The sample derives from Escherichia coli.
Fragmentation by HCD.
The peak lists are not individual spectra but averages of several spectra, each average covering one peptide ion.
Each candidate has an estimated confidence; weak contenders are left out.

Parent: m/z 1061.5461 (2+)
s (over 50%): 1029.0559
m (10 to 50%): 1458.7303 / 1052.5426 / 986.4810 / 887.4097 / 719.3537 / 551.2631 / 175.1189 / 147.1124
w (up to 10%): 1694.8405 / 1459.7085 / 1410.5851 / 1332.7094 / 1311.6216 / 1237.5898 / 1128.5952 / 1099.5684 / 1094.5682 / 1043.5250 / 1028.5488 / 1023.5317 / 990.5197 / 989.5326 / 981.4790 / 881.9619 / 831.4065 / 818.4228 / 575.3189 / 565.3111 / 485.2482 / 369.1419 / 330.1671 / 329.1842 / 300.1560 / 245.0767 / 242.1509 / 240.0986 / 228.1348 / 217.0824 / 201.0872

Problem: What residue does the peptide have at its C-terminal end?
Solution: Glutamate [E].

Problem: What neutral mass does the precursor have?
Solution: 2121.078 Da = 2 × (m/z − 1.00728).

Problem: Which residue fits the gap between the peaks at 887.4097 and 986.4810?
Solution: Gap 99.0713: valine (V), residue mass 99.0684.

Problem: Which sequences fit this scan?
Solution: INTVHVDMLIVPLRDEEE
Estimated probability: 0.99

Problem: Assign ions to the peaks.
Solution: b2 228.1348; b3 329.1842; b5 565.3111; y7 887.4097; y8 986.4810; b9 1023.5317; precursor-H2O++ 1052.5426; y9 1099.5684; y12 1458.7303; y14 1694.8405

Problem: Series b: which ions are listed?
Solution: b2, b3, b5 and b9.